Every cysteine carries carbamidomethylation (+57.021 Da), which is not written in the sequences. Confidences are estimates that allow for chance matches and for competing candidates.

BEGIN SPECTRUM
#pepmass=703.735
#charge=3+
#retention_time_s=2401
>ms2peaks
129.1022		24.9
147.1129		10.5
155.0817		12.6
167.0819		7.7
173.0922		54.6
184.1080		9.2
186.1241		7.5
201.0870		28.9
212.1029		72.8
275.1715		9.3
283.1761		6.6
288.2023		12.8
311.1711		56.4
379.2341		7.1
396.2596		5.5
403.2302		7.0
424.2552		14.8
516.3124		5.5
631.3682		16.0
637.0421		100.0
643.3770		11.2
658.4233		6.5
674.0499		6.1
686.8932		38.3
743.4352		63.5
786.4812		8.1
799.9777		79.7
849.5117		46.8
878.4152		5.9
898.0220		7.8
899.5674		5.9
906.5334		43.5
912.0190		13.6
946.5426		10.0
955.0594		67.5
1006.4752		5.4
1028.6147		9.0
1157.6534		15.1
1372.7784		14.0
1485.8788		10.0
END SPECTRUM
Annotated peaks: 147.1129 [y1] | 275.1715 [y3] | 403.2302 [y4] | 516.3124 [y5] | 658.4233 [y6] | 786.4812 [y7] | 899.5674 [y8] | 1028.6147 [y9] | 1157.6534 [y10] | 643.3770 [y11 2+] | 1372.7784 [y12] | 686.8932 [y12 2+] | 743.4352 [y13 2+] | 799.9777 [y14 2+] | 849.5117 [y15 2+] | 906.5334 [y16 2+] | 955.0594 [y17 2+] | 637.0421 [y17 3+] | 201.0870 [b2] | 129.1022 [y1-H2O] | 898.0220 [y16-NH3 2+] | 173.0922 [a2] | 184.1080 [internal PN-CO] | 212.1029 [internal PN] | 311.1711 [internal PNV] | 424.2552 [internal PNVI]
First choice: AEPNVILSKEELQK(me)LQGAK [high, 90%]
Theoretical neutral mass: 2108.1841 Da | Cleavages seen: 16 of 18 | Measured neutral mass: 2108.183 Da

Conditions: The digest was prepared with trypsin. Instrument and fragmentation method: Orbitrap Exploris 480, HCD.